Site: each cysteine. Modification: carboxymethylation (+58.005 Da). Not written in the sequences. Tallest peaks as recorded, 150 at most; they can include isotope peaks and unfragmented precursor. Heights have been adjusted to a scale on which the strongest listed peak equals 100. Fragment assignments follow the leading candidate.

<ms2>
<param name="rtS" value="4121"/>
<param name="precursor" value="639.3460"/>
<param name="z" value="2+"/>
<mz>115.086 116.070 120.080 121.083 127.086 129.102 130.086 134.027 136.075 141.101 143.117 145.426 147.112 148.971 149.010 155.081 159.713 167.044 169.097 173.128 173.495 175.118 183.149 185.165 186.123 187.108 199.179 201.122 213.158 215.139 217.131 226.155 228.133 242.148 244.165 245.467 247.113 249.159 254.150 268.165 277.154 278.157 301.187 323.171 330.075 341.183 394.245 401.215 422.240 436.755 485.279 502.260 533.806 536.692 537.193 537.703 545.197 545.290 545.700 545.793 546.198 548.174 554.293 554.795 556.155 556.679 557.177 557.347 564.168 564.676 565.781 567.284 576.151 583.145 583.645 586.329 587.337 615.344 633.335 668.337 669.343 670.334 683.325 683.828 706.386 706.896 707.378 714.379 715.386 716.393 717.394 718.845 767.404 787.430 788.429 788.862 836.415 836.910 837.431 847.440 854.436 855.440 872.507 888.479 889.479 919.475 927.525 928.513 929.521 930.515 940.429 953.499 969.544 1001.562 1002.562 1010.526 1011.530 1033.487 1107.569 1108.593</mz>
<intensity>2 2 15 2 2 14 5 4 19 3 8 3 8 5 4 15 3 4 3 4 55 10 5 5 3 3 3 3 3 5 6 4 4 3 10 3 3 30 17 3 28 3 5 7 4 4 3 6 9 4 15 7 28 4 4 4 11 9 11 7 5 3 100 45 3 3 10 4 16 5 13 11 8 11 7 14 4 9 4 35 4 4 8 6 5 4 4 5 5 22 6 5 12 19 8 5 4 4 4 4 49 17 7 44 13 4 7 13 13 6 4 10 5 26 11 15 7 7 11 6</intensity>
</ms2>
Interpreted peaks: 175.118 = y1 +R, 567.284 = y5, 668.337 = y6 +T, 767.404 = y7 +V, 854.436 = y8 +S, 953.499 = y9 +V, 1010.526 = y10 +G, 1107.569 = y11 +P, 554.293 = y11 2+, 268.165 = b3 +GIP, 836.415 = y8-H2O, 545.290 = y11-H2O 2+, 143.117 = a2, 254.150 = internal PGV, 341.183 = internal PGVS, 120.080 = immonium F, 121.083 = immonium F iso1, 545.793 = y11-H2O 2+ iso1, 554.795 = y11 2+ iso1, 669.343 = y6 iso1, 855.440 = y8 iso1, 1011.530 = y10 iso1
Best candidate: GIPGVSVTSFSAR
Confidence: 99%
Mods: none
Formula: C56H92N16O18
Theoretical neutral mass: 1276.6776 Da
Precursor mass error: -0.1 ppm
Intensity explained: 33%
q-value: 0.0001
Protein match: NIF3-like protein 1 (NIF3L1, A0A8D1NX38)
Position in protein: 253-265
Measured neutral mass: 1276.677 Da

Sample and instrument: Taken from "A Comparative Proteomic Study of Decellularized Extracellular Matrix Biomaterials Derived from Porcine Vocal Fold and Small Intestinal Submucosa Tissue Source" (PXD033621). The biological source of the sample is Sus scrofa. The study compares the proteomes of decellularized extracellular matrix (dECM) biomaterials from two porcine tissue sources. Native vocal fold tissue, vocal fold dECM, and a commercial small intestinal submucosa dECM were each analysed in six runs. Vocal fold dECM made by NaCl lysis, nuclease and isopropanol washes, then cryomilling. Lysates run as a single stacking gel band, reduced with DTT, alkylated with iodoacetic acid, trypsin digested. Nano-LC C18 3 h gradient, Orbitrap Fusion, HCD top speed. Recorded for this sample: material: vocal fold; treatment: native (not decellularized). enzyme=trypsin. Analysis was carried out on Orbitrap Fusion.